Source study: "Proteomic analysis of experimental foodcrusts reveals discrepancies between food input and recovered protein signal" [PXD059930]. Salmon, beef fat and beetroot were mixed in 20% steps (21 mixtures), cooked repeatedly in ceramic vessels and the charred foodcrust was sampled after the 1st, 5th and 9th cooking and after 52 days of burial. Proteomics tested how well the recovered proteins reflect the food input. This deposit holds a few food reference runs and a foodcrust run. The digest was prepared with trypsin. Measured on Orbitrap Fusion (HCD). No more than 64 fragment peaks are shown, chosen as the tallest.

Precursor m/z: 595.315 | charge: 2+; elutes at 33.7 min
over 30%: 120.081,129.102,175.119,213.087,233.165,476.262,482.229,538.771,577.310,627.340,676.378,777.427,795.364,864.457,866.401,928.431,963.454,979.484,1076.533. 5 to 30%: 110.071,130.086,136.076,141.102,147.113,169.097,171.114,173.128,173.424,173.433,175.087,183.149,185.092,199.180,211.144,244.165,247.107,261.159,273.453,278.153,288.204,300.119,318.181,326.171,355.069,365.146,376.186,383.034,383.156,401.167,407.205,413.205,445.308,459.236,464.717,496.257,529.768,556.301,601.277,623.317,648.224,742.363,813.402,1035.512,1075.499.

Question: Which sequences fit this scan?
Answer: LPDSTVTPGFR (very strong, 99%)

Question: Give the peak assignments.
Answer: 120.081 Imm-F, 175.119 y1, 183.149 a2, 185.092 PD-CO internal, 211.144 b2, 213.087 PD internal, 300.119 PDS internal, 326.171 b3, 401.167 PDST internal, 413.205 b4, 459.236 y4-NH3, 476.262 y4, 529.768 y10-H2O++, 538.771 y10++, 577.310 y5, 676.378 y6, 777.427 y7, 864.457 y8, 979.484 y9, 1076.533 y10

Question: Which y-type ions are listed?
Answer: y1, y4, y5, y6, y7, y8, y9 and y10.

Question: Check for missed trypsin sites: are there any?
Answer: Missed cleavages: none.